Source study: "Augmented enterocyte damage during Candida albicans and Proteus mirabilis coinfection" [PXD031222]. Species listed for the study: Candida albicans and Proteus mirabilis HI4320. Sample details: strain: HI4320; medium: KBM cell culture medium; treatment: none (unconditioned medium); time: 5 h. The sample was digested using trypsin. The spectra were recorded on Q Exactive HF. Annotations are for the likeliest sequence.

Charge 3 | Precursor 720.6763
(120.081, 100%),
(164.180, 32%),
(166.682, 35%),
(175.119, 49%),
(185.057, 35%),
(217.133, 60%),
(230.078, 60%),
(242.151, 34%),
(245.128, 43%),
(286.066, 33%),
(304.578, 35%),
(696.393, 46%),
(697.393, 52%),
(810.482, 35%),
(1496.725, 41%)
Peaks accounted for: 175.119: y1 | 696.393: y6 | 230.078: b2 | 120.081: immonium F
Peptide: NDDNPFITDRFEFFIGGR (prob. 60%)